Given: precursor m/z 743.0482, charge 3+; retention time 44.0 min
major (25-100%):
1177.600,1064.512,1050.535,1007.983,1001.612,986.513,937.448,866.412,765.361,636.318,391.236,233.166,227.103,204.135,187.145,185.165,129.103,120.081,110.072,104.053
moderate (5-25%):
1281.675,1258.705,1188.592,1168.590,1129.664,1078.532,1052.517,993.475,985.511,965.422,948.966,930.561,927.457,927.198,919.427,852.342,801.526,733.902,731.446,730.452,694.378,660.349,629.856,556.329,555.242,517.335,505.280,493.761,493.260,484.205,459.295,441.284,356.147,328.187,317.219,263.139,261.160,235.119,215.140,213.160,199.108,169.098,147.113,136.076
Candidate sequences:
1. LVDYMDKGAAIIATEMNPFK (0.99)
Formula: C100H159N23O30S2 | Share of listed intensity explained: 52% | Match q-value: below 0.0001 | Source protein: Large ribosomal subunit protein uL10 (rpl10, Q6M0L1) | Position in protein: 84-103 | Protein's organism: Methanococcus maripaludis | Observed mass: 2226.123 Da
Assignments:
- 104.053: immonium M
- 120.081: immonium F
- 129.103: y1-H2O
- 136.076: immonium Y
- 147.113: y1
- 185.165: a2
- 213.160: b2
- 328.187: b3
- 391.236: y3
- 505.280: y4
- 636.318: y5
- 765.361: y6
- 866.412: y7
- 919.427: y8-H2O
- 937.448: y8
- 993.475: b9
- 1007.983: y18^2
- 1050.535: y9
- 1064.512: b10
- 1177.600: b11

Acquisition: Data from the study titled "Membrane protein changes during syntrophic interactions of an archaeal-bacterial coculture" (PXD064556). Species listed for the study: Nitratidesulfovibrio vulgaris str. Hildenborough and Methanococcus maripaludis S2. Recorded for this sample: treatment: monoculture; material: whole cells; medium: CCMA medium, anaerobic, 37 °C; time: stationary phase. For digestion, trypsin was used. MS instrument: Orbitrap Exploris 480 | fragmentation: HCD.